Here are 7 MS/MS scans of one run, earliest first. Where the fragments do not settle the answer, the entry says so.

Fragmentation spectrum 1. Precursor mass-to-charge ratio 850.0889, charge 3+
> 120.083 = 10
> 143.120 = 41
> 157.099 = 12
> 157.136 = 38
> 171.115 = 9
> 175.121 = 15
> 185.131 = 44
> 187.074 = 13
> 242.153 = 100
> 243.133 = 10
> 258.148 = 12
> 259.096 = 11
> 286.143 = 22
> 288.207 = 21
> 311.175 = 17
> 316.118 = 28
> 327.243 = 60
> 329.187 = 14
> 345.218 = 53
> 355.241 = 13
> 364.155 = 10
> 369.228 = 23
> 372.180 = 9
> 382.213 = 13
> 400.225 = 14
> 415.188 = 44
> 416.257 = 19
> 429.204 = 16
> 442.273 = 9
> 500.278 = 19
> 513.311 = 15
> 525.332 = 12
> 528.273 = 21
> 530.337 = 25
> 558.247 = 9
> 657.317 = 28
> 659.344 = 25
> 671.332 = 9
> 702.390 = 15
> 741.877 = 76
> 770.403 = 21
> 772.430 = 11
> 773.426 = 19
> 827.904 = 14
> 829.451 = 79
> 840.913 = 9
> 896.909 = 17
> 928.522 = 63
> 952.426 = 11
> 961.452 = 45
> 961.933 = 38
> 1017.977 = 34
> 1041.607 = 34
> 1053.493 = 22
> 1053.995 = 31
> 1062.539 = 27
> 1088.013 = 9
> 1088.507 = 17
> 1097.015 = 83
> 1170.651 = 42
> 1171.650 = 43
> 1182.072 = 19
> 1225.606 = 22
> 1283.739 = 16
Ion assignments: [(175.121, "y1 +R"), (288.207, "y2 +L"), (530.337, "y4 +LE"), (702.390, "y6 +GD"), (773.426, "y7 +A"), (1062.539, "y10 +TGM"), (1225.606, "y11 +Y"), (896.909, "y16++"), (1017.977, "y18++ +IE"), (1053.493, "y19++ +A"), (1097.015, "y20++ +S"), (1182.072, "y22++ +GI"), (185.131, "b2 +LA"), (242.153, "b3 +G"), (355.241, "b4 +I"), (442.273, "b5 +S"), (513.311, "b6 +A"), (400.225, "y3-NH3"), (952.426, "y17-H2O++"), (1088.013, "y20-H2O++"), (1088.507, "y20-NH3++"), (157.136, "a2"), (327.243, "a4"), (258.148, "internal-GIS"), (286.143, "internal-GDL"), (329.187, "internal-AGIS"), (415.188, "internal-GDLE"), (1053.995, "y19++ 13C")]
Assignment: LAGISAIENNDSHYTGMAGDLELR via the M+1 peak
Assignment confidence: 0.99
Next best: -

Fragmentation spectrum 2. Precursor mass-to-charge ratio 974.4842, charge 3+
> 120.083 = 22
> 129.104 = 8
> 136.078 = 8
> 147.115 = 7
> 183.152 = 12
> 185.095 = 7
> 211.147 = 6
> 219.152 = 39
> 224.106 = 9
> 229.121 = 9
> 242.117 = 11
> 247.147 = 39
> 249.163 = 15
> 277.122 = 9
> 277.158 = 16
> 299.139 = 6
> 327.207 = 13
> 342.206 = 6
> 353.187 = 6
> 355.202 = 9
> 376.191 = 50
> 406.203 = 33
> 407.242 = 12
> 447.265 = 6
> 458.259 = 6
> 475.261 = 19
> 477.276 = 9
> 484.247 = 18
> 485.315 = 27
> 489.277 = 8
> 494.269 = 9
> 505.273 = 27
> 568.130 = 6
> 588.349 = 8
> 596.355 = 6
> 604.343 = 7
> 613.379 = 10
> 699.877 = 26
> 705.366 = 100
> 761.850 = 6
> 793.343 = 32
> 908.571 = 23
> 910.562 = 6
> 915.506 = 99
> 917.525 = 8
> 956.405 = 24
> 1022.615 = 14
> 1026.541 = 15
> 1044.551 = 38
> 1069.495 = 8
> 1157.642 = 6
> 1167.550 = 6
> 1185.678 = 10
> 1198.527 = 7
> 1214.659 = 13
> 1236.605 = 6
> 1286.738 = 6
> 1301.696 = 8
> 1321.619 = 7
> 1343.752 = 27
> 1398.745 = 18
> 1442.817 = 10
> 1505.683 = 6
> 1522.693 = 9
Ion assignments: [(147.115, "y1 +K"), (494.269, "y4 +SPY"), (705.366, "y6 +PN"), (353.187, "y6++"), (915.506, "y8 +PI"), (458.259, "y8++"), (1044.551, "y9 +E"), (1157.642, "y10 +I"), (1214.659, "y11 +G"), (1301.696, "y12 +S"), (1398.745, "y13 +P"), (699.877, "y13++"), (247.147, "b2 +VF"), (376.191, "b3 +E"), (475.261, "b4 +V"), (588.349, "b5 +L"), (1321.619, "b11"), (1522.693, "b13 +NS"), (761.850, "b13++"), (129.104, "y1-H2O"), (1026.541, "y9-H2O"), (219.152, "a2"), (447.265, "a4"), (183.152, "internal-PI-CO"), (185.095, "internal-SP"), (211.147, "internal-PI"), (224.106, "internal-PSG-H2O"), (229.121, "internal-EV"), (242.117, "internal-PSG"), (277.122, "internal-FE"), (299.139, "internal-NSP"), (342.206, "internal-EVL"), (355.202, "internal-PSGI"), (484.247, "internal-PSGIE"), (489.277, "internal-FEVL"), (120.083, "imm F"), (136.078, "imm Y")]
Assignment: VFEVLDEKDMDNSPSGIEPIPNSPYK via the M+1 peak
Assignment confidence: 0.99
Next best: -

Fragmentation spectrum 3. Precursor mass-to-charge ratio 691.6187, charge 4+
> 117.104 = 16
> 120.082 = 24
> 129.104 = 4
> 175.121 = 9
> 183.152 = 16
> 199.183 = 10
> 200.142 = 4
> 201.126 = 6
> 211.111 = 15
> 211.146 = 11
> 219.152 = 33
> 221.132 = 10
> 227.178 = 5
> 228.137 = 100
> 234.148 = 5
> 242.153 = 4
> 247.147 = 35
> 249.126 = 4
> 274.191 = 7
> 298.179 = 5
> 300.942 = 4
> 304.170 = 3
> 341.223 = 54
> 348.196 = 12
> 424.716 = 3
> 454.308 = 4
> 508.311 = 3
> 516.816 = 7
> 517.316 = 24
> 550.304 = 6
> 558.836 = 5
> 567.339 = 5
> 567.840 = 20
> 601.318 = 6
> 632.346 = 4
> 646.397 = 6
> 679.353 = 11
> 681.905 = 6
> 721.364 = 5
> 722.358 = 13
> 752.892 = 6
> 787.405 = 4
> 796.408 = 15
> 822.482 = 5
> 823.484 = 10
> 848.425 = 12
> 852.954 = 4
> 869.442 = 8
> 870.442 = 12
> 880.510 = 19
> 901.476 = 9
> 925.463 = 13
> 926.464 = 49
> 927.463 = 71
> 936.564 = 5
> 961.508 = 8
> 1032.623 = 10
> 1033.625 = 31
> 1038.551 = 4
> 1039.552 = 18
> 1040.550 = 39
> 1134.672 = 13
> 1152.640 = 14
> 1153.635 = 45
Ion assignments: [(175.121, "y1 +R"), (646.397, "y6"), (880.510, "y8 +PH"), (679.353, "y12++"), (752.892, "y13++ +F"), (796.408, "y14++ +S"), (852.954, "y15++ +L"), (901.476, "y16++ +P"), (601.318, "y16+++"), (249.126, "b2 +TF"), (848.425, "b7"), (424.716, "b7++"), (961.508, "b8 +L"), (787.405, "y14-H2O++"), (1040.550, "b9-H2O"), (1153.635, "b10-H2O"), (221.132, "a2"), (298.179, "internal-PLS"), (348.196, "internal-LSF"), (120.082, "imm F")]
Assignment: TFDKLNELPLSFFDNTPHGTIISR via the M+1 peak
Assignment confidence: 0.90
Next best: -

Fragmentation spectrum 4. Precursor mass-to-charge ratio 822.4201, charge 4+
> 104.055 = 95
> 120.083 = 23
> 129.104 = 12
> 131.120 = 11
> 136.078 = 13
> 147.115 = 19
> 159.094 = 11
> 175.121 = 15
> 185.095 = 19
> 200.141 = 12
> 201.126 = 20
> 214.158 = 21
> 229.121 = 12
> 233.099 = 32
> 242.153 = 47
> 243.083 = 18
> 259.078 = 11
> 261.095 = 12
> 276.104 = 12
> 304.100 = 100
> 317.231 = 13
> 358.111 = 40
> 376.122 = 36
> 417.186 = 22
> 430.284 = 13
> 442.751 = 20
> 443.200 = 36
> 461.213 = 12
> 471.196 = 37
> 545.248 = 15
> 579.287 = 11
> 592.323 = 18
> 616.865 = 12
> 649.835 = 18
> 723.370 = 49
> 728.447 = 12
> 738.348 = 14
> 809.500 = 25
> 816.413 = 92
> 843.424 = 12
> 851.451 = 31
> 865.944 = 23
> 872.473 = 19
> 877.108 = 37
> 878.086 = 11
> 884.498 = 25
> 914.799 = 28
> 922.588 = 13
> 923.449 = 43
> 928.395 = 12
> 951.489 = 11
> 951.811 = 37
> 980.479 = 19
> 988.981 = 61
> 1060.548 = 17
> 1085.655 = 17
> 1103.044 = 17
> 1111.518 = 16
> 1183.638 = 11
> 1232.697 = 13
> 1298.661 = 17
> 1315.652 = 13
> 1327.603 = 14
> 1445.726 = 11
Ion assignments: [(147.115, "y1 +K"), (809.500, "y7"), (922.588, "y8 +L"), (1085.655, "y9 +Y"), (616.865, "y10++ +F"), (851.451, "y14++"), (843.424, "y21+++"), (877.108, "y22+++ +T"), (914.799, "y23+++ +I"), (304.100, "b3 +DGM"), (417.186, "b4 +L"), (545.248, "b5 +Q"), (129.104, "y1-H2O"), (276.104, "a3"), (104.055, "imm M"), (120.083, "imm F"), (136.078, "imm Y")]
Assignment: DGMLQITSDQMHDLPENEFYLHEIIGLK
Assignment confidence: 0.90
Next best: -

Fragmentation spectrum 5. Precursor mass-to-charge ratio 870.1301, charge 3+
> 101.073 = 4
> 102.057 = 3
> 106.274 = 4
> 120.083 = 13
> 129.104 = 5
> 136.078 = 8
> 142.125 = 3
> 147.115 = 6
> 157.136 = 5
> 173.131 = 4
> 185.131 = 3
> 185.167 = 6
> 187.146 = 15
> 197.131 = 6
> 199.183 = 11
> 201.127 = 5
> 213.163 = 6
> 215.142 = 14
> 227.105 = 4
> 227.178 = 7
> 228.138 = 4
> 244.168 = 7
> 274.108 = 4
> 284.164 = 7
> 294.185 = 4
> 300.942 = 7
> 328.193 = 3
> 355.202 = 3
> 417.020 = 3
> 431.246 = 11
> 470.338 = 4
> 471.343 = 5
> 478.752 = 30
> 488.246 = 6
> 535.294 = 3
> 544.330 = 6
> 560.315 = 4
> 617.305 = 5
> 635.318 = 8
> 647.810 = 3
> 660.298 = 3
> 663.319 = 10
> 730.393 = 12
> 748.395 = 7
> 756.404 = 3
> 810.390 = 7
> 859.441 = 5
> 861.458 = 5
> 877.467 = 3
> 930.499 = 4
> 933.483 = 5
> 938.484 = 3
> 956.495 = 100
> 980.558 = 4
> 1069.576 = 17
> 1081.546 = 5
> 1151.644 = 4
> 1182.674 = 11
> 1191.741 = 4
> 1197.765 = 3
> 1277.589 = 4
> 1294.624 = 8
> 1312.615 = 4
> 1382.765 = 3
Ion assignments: [(147.115, "y1 +K"), (294.185, "y2 +F"), (431.246, "y3 +H"), (544.330, "y4 +I"), (730.393, "y6 +GE"), (859.441, "y7 +E"), (956.495, "y8 +P"), (478.752, "y8++"), (1069.576, "y9 +I"), (535.294, "y9++"), (1182.674, "y10 +L"), (930.499, "y16++"), (215.142, "b2 +LT"), (488.246, "b5 +SAD"), (635.318, "b6 +F"), (748.395, "b7 +I"), (933.483, "b9 +AN"), (1312.615, "b12 +YES"), (129.104, "y1-H2O"), (938.484, "y8-H2O"), (197.131, "b2-H2O"), (284.164, "b3-H2O"), (355.202, "b4-H2O"), (617.305, "b6-H2O"), (1294.624, "b12-H2O"), (187.146, "a2"), (157.136, "internal-IA-CO"), (173.131, "internal-SI-CO"), (185.131, "internal-IA"), (199.183, "internal-IL-CO"), (201.127, "internal-SI"), (227.105, "internal-PE"), (227.178, "internal-IL"), (274.108, "internal-SAD"), (663.319, "internal-PEGEIH"), (102.057, "imm E"), (120.083, "imm F"), (136.078, "imm Y")]
Assignment: LTSADFIANYESILIPEGEIHFK via the M+1 peak
Assignment confidence: 0.99
Next best: -

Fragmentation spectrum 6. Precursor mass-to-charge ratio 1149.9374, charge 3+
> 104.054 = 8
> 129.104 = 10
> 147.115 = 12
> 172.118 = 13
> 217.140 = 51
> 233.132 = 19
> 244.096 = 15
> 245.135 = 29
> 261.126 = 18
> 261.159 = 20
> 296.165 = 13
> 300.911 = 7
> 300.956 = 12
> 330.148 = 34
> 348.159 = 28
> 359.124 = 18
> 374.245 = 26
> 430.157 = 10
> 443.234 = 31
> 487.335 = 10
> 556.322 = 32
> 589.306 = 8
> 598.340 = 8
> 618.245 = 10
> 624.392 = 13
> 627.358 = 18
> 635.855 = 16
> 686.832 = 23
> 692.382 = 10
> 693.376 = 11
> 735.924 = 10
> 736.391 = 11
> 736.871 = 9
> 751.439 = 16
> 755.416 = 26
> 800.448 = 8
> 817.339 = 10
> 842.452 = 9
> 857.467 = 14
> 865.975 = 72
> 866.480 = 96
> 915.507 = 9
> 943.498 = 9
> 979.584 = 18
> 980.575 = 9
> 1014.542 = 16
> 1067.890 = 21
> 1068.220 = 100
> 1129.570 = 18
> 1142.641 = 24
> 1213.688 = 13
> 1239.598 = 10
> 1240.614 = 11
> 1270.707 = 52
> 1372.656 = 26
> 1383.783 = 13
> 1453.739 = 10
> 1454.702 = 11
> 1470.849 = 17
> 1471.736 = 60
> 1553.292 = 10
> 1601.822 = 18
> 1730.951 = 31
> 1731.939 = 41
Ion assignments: [(147.115, "y1 +K"), (261.159, "y2 +N"), (374.245, "y3 +L"), (487.335, "y4 +I"), (624.392, "y5 +H"), (866.480, "y7 +NQ"), (979.584, "y8 +L"), (1142.641, "y9 +Y"), (1213.688, "y10 +A"), (1270.707, "y11 +G"), (635.855, "y11++"), (1383.783, "y12 +I"), (1470.849, "y13 +S"), (735.924, "y13++"), (1730.951, "y15 +PY"), (865.975, "y15++"), (915.507, "y16++ +V"), (1453.739, "y26++"), (1067.890, "y29+++ +PPT"), (245.135, "b2 +ML"), (800.448, "b7"), (129.104, "y1-H2O"), (857.467, "y15-NH3++"), (1471.736, "b27-NH3++"), (217.140, "a2"), (233.132, "internal-PY-CO"), (244.096, "internal-DQ"), (261.126, "internal-PY"), (296.165, "internal-PPT"), (330.148, "internal-PYS-H2O"), (348.159, "internal-PYS"), (359.124, "internal-DQD"), (443.234, "internal-PPTF"), (556.322, "internal-PPTFI"), (589.306, "internal-PYSIGA"), (627.358, "internal-PPTFIA"), (104.054, "imm M"), (1068.220, "y29+++ 13C")]
Assignment: MLPPTFIAQSTADQDVPYSIGAYLNQHILNK via the M+2 peak
Assignment confidence: 0.80
Next best: MLPPTFIAQ[Deamidated]STADQDVPYSIGAYLNQHILNK via the M+1 peak (prob. 0.10); MLPPTFIAQSTADQ[Deamidated]DVPYSIGAYLNQHILNK via the M+1 peak (prob. 0.10)
The 1 Da shift has two readings: isotope or deamidation.

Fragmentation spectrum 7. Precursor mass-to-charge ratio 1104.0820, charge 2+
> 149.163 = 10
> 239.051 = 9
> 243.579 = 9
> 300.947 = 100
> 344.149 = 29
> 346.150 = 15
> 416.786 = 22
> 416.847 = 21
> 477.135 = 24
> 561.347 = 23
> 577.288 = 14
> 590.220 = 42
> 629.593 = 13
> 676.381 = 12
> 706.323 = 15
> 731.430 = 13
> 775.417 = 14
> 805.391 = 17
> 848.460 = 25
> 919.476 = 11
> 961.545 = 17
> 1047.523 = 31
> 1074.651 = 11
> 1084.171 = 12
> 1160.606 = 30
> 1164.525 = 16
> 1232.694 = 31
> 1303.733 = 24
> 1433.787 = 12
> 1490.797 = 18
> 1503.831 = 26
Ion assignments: [(561.347, "y5"), (676.381, "y6 +D"), (848.460, "y8 +AT"), (961.545, "y9 +L"), (1074.651, "y10 +L"), (1232.694, "y12 +SA"), (1303.733, "y13 +A"), (1503.831, "y15 +AE"), (344.149, "b3 +IDD"), (590.220, "b5 +MD"), (477.135, "internal-DDMD")]
Assignment: IDDMDIAEASALLATDGMLIK via the M+1 peak
Assignment confidence: 0.90
Next best: -

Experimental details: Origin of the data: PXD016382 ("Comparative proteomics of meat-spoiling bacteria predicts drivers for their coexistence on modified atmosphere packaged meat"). Protein digestion was performed with trypsin. Run on Q Exactive HF-X, fragmented with HCD.